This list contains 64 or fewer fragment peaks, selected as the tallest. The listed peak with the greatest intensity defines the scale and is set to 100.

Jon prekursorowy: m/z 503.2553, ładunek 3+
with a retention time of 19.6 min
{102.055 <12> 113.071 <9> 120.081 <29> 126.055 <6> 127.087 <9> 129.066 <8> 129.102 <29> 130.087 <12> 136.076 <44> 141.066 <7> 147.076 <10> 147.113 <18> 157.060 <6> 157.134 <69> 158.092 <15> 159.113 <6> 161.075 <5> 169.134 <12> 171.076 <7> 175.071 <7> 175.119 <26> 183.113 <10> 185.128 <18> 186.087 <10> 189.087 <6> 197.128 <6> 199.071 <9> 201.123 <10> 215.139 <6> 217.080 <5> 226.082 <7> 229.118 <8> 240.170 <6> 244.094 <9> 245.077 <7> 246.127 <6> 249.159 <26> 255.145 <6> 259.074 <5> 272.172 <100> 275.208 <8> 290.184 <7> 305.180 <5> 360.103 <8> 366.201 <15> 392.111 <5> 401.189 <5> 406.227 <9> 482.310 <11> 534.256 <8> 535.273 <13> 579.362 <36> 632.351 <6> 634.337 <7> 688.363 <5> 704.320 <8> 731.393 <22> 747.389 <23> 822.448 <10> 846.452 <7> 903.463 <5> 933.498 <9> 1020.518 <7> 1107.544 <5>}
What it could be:
1. ALESSSSVDDELKK	0.99
Modifications: none
Formula: C62H106N16O27
Intensity explained: 26%
Backbone bonds with an ion: 8 of 13
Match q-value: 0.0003
Protein match: PspA/IM30 family protein (PTTT1_LOCUS54955, A0A8J9U0R0)
Residues: 173-186
Protein's organism: Phaeodactylum tricornutum
Precursor neutral mass: 1506.744 Da
Marked peaks:
y(1): 147.113
y(2): 275.208
y(6): 747.389
y(7): 846.452
y(8): 933.498
y(9): 1020.518
y(10): 1107.544
b(2): 185.128
y(1)-H2O: 129.102
y(1)-NH3: 130.087
a(2): 157.134
internal-DDE: 360.103
E immonium: 102.055

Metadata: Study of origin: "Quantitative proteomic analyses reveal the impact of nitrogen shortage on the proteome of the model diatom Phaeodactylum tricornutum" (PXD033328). organism=Phaeodactylum tricornutum. Sample conditions: strain: Pt1 CCMP2561; material: cells; time: 7 days. Digestion: trypsin. For these measurements the instrument was Q Exactive HF and fragmentation was done by HCD.